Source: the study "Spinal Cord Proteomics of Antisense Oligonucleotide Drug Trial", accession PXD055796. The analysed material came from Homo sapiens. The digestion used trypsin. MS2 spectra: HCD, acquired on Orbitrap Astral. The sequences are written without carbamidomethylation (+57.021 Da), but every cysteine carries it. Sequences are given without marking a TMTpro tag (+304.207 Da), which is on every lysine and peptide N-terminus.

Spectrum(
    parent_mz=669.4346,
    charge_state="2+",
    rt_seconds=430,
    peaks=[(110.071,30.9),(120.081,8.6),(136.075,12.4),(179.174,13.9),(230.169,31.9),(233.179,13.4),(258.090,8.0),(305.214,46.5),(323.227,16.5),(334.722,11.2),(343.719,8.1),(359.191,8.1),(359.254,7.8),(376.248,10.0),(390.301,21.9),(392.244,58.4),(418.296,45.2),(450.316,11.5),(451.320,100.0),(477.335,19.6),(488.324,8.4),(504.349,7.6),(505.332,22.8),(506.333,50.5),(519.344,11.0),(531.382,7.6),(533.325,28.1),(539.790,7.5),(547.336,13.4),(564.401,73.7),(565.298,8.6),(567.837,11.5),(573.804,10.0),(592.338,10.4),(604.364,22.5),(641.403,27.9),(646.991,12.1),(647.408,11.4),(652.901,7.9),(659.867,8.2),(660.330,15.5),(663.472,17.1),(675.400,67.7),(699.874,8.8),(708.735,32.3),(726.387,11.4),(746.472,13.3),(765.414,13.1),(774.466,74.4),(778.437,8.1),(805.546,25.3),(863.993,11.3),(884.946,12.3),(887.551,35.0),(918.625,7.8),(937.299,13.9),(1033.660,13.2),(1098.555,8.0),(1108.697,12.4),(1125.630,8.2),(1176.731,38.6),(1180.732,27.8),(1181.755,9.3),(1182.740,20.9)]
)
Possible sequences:
1. LDAAVIK	0.50
2. LDAAVLK	0.50
Peak annotations (best match): y_1 +K (451.32) | y_2 +I (564.40) | y_3 +V (663.47) | y_5 +AA (805.55) | b_1 +L (418.30) | b_2 +D (533.33) | b_3 +A (604.36) | b_4 +A (675.40) | b_5 +V (774.47) | b_6 +I (887.55) | a_1 (390.30) | a_2 (505.33) | a_4 (647.41) | a_5 (746.47) | whole tag (305.21)